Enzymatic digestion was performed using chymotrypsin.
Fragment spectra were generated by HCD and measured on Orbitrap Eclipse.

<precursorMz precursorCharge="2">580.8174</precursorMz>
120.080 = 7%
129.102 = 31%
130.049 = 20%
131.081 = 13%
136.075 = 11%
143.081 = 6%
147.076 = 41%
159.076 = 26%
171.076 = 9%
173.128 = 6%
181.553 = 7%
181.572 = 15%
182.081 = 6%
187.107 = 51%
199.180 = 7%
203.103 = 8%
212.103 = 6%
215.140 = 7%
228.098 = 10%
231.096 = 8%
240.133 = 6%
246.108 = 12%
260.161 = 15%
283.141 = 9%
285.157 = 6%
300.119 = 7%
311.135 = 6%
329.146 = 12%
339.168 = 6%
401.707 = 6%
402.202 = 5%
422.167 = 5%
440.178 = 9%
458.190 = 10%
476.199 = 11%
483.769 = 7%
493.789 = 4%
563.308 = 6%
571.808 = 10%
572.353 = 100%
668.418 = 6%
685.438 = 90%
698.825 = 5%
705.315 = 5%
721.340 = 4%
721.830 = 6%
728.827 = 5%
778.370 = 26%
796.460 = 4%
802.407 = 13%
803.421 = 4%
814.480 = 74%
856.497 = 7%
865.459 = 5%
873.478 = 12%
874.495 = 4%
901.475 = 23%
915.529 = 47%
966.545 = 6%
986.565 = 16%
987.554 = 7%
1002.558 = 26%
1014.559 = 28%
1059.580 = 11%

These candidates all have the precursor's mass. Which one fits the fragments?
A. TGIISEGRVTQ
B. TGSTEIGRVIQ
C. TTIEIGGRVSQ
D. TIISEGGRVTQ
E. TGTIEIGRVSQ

Select B (TGSTEIGRVIQ).

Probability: 0.99
Fragment ions: y1 +Q (147.08); y2 +I (260.16); y5 +GRV (572.35); y6 +I (685.44); y7 +E (814.48); y8 +T (915.53); y9 +S (1002.56); y10 +G (1059.58); b2 +TG (159.08); b3 +S (246.11); b5 +TE (476.20); b8 +IGR (802.41); b8^2 (401.71); b9 +V (901.48); b10 +I (1014.56); y1-NH3 (130.05); b3-H2O (228.10); b4-H2O (329.15); b5-H2O (458.19); a2 (131.08); a9 (873.48); a10 (986.57); precursor-H2O^2 (571.81); internal TE-CO (203.10); internal TE (231.10)